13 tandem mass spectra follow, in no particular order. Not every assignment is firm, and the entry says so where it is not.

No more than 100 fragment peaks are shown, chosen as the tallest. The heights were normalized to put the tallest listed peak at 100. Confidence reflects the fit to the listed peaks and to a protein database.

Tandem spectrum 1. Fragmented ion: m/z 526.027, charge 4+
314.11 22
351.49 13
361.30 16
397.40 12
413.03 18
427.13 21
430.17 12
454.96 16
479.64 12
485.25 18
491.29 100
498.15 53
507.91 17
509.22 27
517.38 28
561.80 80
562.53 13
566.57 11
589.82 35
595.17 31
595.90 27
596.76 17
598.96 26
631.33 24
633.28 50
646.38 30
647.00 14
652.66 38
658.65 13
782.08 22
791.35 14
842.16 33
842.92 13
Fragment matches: none made
Leading candidate: no peptide assigned

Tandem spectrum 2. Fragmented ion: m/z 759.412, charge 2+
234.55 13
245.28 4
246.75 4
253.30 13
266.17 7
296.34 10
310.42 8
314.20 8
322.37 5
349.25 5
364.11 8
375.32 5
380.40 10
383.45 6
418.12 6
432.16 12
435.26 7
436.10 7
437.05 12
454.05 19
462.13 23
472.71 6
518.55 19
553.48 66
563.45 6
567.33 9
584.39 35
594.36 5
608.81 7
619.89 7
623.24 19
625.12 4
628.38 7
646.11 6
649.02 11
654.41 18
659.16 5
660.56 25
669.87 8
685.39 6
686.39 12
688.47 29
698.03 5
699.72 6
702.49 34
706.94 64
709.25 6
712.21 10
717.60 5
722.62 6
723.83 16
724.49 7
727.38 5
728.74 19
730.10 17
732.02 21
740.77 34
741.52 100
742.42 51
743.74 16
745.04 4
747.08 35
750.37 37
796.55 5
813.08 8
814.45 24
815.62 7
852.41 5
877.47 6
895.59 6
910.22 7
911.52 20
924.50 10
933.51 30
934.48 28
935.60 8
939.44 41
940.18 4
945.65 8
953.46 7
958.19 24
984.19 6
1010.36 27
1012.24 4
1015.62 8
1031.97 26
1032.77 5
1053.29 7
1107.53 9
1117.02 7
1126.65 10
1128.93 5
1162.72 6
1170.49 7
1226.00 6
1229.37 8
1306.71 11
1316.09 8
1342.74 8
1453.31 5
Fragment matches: none made
Leading candidate: unidentified

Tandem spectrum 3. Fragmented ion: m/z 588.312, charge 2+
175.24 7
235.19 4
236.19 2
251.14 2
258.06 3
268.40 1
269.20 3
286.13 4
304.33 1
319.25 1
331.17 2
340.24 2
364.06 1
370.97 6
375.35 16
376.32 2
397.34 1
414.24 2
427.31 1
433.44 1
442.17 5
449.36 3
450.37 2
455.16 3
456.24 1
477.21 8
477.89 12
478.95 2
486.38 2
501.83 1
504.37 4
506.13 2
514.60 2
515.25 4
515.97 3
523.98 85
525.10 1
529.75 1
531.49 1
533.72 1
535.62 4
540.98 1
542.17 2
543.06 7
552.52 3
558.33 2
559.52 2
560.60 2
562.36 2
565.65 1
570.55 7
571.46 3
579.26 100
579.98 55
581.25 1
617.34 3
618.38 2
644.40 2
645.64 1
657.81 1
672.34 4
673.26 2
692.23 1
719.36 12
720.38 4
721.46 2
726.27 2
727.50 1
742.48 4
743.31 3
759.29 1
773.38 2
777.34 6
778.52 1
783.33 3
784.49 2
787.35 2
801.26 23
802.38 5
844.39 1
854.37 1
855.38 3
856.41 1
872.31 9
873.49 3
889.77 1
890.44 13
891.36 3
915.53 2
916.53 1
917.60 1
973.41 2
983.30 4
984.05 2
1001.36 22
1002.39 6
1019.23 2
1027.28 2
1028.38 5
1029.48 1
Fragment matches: {"y1": 175.24, "y3": 375.35, "y4": 504.37, "y5": 617.34, "y6": 777.34, "y7": 890.44, "y8 2+": 523.98, "b5": 672.34, "b6": 801.26, "b7": 872.31, "b8": 1001.36, "b2-NH3": 269.20, "b4-NH3": 542.17, "b6-H2O": 783.33, "b7-NH3": 855.38, "b8-H2O": 983.30, "a2": 258.06, "precursor-H2O 2+": 579.26, "y3 M+1": 376.32, "y5 M+1": 618.38, "b5 M+1": 673.26, "y6 M+1": 778.52, "b6-H2O M+1": 784.49, "b6 M+1": 802.38, "b7-NH3 M+1": 856.41, "y7 M+1": 891.36, "b8 M+1": 1002.39}
Leading candidate: ERLC(+57.02)LEAER
Posterior probability: 98%
Not ruled out: -
PTMs: carbamidomethylation on C4

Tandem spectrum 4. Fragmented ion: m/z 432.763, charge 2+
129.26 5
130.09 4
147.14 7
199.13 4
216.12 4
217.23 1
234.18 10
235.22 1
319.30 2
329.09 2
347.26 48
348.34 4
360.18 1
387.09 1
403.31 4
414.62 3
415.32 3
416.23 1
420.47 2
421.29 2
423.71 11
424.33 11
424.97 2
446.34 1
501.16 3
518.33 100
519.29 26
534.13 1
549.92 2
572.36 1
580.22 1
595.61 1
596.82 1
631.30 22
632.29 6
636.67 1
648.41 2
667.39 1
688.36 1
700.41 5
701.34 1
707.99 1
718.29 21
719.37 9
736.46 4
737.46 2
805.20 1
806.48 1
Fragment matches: {"y1": 147.14, "y2": 234.18, "y3": 347.26, "b3": 403.31, "b4": 518.33, "b5": 631.30, "b6": 718.29, "y2-H2O": 216.12, "b6-H2O": 700.41, "precursor-H2O 2+": 423.71, "b4 M+1": 519.29, "b5 M+1": 632.29, "b6 M+1": 719.37}
Leading candidate: RFVDISK
Posterior probability: 90%
Not ruled out: -
PTMs: none

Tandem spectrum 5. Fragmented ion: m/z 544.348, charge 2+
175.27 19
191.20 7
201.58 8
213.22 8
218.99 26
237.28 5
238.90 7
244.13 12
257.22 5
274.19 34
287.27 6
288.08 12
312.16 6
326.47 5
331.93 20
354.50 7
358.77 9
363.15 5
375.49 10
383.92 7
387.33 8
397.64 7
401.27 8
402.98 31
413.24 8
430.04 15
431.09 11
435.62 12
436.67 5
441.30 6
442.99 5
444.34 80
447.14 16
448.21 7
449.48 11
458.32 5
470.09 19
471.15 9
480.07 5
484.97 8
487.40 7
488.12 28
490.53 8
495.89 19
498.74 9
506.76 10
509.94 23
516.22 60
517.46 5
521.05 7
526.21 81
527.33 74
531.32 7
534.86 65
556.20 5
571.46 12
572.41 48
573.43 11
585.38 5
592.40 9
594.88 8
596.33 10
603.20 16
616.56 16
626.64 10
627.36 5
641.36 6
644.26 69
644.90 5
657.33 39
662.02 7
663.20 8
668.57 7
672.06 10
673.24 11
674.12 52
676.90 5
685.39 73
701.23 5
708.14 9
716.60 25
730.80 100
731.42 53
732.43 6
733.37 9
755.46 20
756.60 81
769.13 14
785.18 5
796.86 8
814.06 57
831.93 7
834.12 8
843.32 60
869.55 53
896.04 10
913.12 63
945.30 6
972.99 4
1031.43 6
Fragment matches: {"y1": 175.27, "y2": 274.19, "y3": 387.33, "y4": 444.34, "y5": 572.41, "y6": 685.39, "y7": 756.60, "y8": 869.55, "b2": 218.99, "b3": 331.93, "b4": 402.98, "b5": 516.22, "b6": 644.26, "b7": 701.23, "b6-NH3": 627.36, "precursor-H2O 2+": 534.86, "y5 M+1": 573.43}
Leading candidate: AFLALQGLVR
Posterior probability: 98%
Not ruled out: -
PTMs: none
Protein: Atypical receptor-like kinase MARK, putative, expressed (LOC_Os03g50450, Q9AUQ7)
Location: 140-149

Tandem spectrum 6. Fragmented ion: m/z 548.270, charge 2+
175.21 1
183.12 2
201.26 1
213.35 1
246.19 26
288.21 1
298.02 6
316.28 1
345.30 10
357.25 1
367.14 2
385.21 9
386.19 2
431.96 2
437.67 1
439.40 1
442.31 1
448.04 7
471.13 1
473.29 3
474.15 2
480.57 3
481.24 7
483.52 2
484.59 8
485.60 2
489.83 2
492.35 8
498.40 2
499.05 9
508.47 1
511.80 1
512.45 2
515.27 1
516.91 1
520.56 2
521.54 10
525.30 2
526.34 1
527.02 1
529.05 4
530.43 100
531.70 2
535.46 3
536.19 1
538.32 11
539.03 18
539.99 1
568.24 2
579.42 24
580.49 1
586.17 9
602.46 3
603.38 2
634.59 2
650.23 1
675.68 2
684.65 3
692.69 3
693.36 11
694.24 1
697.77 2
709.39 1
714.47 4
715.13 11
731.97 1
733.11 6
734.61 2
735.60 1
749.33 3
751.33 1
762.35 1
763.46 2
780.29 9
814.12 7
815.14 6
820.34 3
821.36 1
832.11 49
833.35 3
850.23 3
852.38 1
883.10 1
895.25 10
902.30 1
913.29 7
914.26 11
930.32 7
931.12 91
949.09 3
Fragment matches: {"y2": 246.19, "y3": 345.30, "y4": 492.35, "y5": 579.42, "y6": 693.36, "y7": 780.29, "b8": 850.23, "b2-H2O": 183.12, "b3-H2O": 298.02, "b4-H2O": 385.21, "b6-H2O": 586.17, "precursor-H2O 2+": 539.03, "b4-H2O M+1": 386.19, "y5 M+1": 580.49, "y6 M+1": 694.24}
Leading candidate: EADSNSFVVK
Posterior probability: 99%
Not ruled out: -
PTMs: none

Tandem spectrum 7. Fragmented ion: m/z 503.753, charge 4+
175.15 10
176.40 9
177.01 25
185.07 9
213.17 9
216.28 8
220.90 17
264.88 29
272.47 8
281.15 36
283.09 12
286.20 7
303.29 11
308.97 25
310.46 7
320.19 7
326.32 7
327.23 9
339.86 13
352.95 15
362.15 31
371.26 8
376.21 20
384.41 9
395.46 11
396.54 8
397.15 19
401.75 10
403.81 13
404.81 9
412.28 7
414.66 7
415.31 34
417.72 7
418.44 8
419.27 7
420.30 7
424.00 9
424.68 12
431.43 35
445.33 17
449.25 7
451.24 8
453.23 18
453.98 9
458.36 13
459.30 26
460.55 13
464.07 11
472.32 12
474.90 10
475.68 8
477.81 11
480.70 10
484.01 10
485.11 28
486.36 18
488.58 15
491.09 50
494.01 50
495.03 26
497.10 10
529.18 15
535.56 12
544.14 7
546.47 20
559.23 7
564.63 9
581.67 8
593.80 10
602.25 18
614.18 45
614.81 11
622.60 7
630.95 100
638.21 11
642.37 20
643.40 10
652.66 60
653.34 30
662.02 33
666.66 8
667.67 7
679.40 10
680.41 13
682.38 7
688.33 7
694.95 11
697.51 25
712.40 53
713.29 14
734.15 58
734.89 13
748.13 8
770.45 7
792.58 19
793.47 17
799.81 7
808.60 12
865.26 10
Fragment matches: none made
Leading candidate: no confident match

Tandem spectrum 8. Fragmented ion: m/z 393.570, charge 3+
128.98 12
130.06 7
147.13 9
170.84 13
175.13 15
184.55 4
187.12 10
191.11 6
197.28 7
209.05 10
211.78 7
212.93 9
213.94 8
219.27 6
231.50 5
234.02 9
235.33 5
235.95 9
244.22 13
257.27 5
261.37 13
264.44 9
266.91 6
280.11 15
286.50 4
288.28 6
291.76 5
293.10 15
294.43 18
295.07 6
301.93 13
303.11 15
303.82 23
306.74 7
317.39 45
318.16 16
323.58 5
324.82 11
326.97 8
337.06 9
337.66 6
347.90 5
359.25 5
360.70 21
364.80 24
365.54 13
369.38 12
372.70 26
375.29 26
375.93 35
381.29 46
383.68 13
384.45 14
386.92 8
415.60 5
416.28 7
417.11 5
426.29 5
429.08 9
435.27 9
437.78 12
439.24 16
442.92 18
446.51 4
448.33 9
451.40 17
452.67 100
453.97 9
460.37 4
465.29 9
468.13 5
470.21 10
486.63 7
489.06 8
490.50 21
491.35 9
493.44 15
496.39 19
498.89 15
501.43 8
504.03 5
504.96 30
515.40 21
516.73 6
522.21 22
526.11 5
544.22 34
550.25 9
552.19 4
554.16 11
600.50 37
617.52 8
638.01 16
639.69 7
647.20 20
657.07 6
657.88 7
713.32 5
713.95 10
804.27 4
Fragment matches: none made
Leading candidate: none found

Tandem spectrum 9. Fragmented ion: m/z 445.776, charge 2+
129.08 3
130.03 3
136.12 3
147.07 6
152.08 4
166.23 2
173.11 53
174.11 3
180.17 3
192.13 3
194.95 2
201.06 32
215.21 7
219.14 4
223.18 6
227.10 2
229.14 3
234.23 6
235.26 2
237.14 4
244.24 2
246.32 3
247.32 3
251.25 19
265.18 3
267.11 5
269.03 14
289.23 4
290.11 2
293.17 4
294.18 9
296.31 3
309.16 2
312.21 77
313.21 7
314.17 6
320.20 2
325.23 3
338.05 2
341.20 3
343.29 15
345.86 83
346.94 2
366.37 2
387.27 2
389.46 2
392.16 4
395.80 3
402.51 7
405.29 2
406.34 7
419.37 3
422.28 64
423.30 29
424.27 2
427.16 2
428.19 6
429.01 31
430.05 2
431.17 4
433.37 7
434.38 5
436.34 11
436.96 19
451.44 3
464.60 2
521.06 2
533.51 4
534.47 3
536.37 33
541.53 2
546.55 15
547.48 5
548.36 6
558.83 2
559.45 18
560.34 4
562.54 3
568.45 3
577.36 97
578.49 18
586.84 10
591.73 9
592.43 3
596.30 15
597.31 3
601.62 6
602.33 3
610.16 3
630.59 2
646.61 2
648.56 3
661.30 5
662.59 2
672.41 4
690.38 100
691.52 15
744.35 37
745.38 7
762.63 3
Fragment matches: {"y1": 147.07, "y3": 343.29, "y5": 577.36, "y6": 690.38, "y6 2+": 345.86, "b2": 201.06, "b5": 548.36, "b7": 744.35, "a2": 173.11, "precursor-H2O 2+": 436.96, "y5 M+1": 578.49, "y6 M+1": 691.52, "b7 M+1": 745.38}
Leading candidate: SLIHPPVK
Posterior probability: 90%
Not ruled out: -
PTMs: none
Protein: Eukaryotic translation initiation factor 3 subunit A (Os01g0120800, Q0JR43)
Location: 534-541

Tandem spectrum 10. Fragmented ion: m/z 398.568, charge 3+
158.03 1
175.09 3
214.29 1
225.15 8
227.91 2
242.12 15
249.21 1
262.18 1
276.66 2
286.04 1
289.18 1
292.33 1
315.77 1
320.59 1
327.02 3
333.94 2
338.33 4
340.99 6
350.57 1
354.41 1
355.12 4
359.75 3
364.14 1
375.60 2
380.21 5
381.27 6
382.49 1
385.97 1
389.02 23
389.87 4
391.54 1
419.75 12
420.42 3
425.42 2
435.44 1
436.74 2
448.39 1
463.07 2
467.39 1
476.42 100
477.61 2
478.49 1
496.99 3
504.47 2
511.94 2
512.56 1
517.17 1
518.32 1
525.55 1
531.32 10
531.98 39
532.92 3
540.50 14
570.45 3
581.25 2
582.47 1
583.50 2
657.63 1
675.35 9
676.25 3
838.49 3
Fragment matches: {"y1": 175.09, "y8 2+": 476.42, "b2": 242.12, "y9-H2O 2+": 531.98, "b2-NH3": 225.15, "b8-H2O": 838.49, "b8-H2O 2+": 419.75, "y4 or y9 2+": 540.50}
Leading candidate: LKILSVDSYR
Posterior probability: 90%
Not ruled out: -
PTMs: none

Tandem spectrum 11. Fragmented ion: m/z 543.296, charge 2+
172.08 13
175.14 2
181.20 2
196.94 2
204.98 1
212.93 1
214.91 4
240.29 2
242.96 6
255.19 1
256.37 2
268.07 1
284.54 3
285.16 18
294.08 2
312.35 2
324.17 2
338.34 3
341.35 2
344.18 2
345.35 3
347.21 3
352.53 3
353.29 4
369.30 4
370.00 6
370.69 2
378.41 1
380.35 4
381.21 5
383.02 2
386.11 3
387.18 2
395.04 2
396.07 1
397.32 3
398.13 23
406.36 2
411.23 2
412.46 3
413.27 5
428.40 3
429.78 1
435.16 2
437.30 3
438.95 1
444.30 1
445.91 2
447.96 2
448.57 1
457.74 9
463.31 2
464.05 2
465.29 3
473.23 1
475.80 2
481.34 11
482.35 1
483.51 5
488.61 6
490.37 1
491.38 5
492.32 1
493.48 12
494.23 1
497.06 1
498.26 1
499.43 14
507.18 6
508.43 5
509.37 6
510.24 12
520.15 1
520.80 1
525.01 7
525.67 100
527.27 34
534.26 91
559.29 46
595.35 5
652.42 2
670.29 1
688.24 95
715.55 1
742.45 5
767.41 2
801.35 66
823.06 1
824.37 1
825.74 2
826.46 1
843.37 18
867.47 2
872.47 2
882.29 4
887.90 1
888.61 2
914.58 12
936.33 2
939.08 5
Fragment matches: {"y3": 347.21, "y5": 559.29, "y6": 688.24, "y7": 801.35, "y8": 914.58, "y8 2+": 457.74, "b2": 172.08, "b3": 285.16, "b4": 398.13, "b5": 527.27, "b4-H2O": 380.35, "b4-NH3": 381.21, "b5-NH3": 510.24, "precursor-H2O 2+": 534.26}
Leading candidate: GNLLEPDSLK
Posterior probability: 95%
Not ruled out: -
PTMs: none
Protein: Dehydrogenase-like protein (Os02g0556100, B9F0J7)
Location: 114-123

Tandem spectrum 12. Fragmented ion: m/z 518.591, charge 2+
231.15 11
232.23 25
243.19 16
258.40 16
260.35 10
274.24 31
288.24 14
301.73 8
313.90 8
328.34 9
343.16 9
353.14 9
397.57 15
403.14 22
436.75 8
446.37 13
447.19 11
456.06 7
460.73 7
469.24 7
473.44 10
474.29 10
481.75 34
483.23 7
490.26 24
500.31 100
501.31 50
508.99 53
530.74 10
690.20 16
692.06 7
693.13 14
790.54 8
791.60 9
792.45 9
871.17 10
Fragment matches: none made
Leading candidate: no peptide assigned

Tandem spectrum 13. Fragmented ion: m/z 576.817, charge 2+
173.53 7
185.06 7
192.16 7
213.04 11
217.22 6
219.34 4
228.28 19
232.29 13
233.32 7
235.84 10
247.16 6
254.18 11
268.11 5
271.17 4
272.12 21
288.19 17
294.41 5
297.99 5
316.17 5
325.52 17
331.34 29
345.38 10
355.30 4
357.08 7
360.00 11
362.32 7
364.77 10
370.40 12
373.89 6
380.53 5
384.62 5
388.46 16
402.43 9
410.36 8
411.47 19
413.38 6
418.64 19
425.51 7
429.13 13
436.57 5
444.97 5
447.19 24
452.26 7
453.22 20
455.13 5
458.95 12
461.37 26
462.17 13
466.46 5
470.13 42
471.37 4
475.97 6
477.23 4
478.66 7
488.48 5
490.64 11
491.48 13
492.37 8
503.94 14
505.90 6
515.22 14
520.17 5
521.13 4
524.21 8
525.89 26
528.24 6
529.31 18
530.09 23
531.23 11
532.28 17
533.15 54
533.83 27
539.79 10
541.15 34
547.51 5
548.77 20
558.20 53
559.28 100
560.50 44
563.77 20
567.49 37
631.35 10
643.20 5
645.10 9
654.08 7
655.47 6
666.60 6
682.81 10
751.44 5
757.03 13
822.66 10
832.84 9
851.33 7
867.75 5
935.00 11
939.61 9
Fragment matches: none made
Leading candidate: unassigned

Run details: Sample organism: Oryza sativa. Enzymatic digestion was performed using trypsin. The instrument was LTQ Orbitrap. Fragment masses are of low resolution, good to about 0.5 m/z.